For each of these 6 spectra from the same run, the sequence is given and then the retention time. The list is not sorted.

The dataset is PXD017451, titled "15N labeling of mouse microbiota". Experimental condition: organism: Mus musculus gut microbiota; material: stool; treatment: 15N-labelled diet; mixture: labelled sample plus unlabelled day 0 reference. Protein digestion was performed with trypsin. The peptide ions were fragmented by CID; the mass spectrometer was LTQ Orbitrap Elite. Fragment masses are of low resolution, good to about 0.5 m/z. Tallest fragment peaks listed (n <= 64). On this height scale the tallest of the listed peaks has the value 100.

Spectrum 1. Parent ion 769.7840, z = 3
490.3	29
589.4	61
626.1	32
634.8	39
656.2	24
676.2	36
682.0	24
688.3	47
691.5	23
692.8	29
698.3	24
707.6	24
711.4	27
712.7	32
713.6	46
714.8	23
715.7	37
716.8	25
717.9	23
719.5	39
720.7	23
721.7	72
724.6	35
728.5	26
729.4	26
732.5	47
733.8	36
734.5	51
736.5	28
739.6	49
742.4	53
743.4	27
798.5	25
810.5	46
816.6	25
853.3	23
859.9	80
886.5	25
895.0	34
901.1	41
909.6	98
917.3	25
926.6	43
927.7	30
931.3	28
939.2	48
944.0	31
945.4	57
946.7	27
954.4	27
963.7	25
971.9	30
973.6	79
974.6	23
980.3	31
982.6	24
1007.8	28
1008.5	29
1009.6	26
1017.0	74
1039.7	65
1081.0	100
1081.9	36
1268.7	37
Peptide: KISNIQEILPLLEQVVQSGAK (confidence 99%)
Interpreted peaks: 490.3 [y5], 589.4 [y6], 634.8 [y12²⁺], 682.0 [b12²⁺], 688.3 [y7], 691.5 [y13²⁺], 798.5 [y8-H2O], 810.5 [b14²⁺], 816.6 [y8], 859.9 [b15²⁺], 909.6 [b16²⁺], 926.6 [b8], 927.7 [b8 iso1], 945.4 [y9], 973.6 [b17²⁺], 1017.0 [b18²⁺], 1039.7 [b9], 1268.7 [y12]
RT: 98.3 min

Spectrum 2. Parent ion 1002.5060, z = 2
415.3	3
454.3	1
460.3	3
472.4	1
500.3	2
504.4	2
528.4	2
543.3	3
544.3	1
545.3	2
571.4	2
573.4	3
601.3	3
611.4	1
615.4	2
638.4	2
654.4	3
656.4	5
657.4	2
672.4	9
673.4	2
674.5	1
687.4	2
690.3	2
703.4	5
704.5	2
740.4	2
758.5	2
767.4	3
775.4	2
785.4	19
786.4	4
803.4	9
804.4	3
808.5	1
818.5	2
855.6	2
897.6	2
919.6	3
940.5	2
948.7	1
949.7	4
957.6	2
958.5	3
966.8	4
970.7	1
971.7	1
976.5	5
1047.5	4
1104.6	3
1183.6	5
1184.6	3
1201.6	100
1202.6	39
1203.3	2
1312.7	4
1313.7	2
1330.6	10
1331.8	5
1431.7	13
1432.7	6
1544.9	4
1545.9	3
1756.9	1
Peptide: LGAFALTEPGAGTDAQGAQTK (confidence 99%)
Interpreted peaks: 460.3 [b5], 504.4 [y5], 545.3 [a6], 573.4 [b6], 601.3 [y13²⁺], 615.4 [y6-NH3], 656.4 [b7-H2O], 657.4 [b7-H2O iso1], 703.4 [y7], 704.5 [y7 iso1], 785.4 [b8-H2O], 803.4 [b8], 804.4 [b8 iso1], 818.5 [y8], 919.6 [y9], 957.6 [b10], 958.5 [y10-H2O], 976.5 [y10], 1047.5 [y11], 1104.6 [y12], 1183.6 [y13-H2O], 1201.6 [y13], 1202.6 [y13 iso1], 1312.7 [y14-H2O], 1330.6 [y14], 1331.8 [y14 iso1], 1431.7 [y15], 1432.7 [y15 iso1], 1544.9 [y16], 1545.9 [y16 iso1], 1756.9 [b19]
RT: 48.0 min

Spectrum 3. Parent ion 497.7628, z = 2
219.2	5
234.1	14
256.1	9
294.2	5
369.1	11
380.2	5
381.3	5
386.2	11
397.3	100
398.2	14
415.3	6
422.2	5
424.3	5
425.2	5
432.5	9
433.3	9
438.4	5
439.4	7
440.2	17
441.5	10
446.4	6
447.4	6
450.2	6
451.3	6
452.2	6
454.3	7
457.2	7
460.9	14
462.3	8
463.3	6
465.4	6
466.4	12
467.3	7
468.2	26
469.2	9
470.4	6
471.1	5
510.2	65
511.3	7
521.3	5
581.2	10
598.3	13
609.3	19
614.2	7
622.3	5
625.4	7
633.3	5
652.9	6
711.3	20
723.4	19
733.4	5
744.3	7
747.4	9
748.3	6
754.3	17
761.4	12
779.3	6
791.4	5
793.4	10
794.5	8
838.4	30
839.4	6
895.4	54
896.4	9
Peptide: VGDNVIYSK (confidence 99%)
Interpreted peaks: 234.1 [y2], 256.1 [y4²⁺], 369.1 [b4-NH3], 380.2 [y3-NH3], 386.2 [b4], 397.3 [y3], 398.2 [y3 iso1], 457.2 [a5], 468.2 [b5-NH3], 469.2 [b5-NH3 iso1], 510.2 [y4], 511.3 [y4 iso1], 581.2 [b6-NH3], 598.3 [b6], 609.3 [y5], 723.4 [y6], 733.4 [a7], 744.3 [b7-NH3], 761.4 [b7], 838.4 [y7], 839.4 [y7 iso1], 895.4 [y8], 896.4 [y8 iso1]
RT: 14.3 min

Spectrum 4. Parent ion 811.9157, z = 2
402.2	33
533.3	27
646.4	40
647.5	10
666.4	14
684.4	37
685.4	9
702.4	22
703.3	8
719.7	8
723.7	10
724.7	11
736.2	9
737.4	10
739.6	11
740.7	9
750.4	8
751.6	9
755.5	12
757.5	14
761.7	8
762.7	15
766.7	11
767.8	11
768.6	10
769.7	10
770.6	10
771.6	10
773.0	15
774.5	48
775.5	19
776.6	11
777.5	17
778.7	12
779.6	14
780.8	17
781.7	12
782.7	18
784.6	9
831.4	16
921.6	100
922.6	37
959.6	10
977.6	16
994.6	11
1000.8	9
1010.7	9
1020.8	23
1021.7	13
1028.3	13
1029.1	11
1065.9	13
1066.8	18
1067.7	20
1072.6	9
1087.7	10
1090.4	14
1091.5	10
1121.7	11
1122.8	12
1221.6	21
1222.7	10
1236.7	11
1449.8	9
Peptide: GTVEDTVFQLMGGLR (confidence 99%)
Interpreted peaks: 402.2 [y4], 533.3 [y5], 646.4 [y6], 647.5 [y6 iso1], 684.4 [b7-H2O], 685.4 [b7-H2O iso1], 702.4 [b7], 703.3 [b7 iso1], 774.5 [y7], 775.5 [y7 iso1], 831.4 [b8-H2O], 921.6 [y8], 922.6 [y8 iso1], 977.6 [b9], 1072.6 [b10-H2O], 1121.7 [y10], 1221.6 [b11], 1222.7 [b11 iso1], 1236.7 [y11]
RT: 94.8 min

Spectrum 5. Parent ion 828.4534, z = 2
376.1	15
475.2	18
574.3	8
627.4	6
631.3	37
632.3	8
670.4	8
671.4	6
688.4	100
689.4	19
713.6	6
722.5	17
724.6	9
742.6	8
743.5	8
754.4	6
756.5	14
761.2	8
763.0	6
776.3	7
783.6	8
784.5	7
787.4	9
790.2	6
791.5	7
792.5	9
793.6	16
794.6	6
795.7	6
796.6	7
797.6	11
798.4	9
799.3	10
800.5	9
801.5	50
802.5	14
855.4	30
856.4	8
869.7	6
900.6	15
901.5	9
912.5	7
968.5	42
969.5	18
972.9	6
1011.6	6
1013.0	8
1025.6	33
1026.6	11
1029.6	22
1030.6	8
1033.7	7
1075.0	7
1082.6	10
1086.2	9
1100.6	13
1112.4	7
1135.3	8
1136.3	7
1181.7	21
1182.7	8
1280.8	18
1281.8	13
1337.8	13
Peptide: LAEELAEVLGGVVGGSR (confidence 99%)
Interpreted peaks: 376.1 [y4], 475.2 [y5], 574.3 [y6], 627.4 [b6], 631.3 [y7], 632.3 [y7 iso1], 670.4 [y8-H2O], 688.4 [y8], 689.4 [y8 iso1], 756.5 [b7], 763.0 [y16-H2O²⁺], 801.5 [y9], 802.5 [y9 iso1], 855.4 [b8], 856.4 [b8 iso1], 900.6 [y10], 901.5 [y10 iso1], 968.5 [b9], 969.5 [b9 iso1], 1011.6 [y11-H2O], 1025.6 [b10], 1026.6 [b10 iso1], 1029.6 [y11], 1030.6 [y11 iso1], 1082.6 [b11], 1100.6 [y12], 1181.7 [b12], 1182.7 [b12 iso1], 1280.8 [b13], 1281.8 [b13 iso1], 1337.8 [b14]
RT: 82.3 min

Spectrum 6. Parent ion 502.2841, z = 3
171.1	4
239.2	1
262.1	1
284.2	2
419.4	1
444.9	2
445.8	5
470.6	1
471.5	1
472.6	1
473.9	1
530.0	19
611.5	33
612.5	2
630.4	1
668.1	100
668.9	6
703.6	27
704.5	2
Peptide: VALYGIDRLIEDK (confidence 99%)
Interpreted peaks: 171.1 [b2], 445.8 [y11³⁺], 530.0 [y9²⁺], 611.5 [y10²⁺], 668.1 [y11²⁺], 703.6 [y12²⁺]
RT: 62.4 min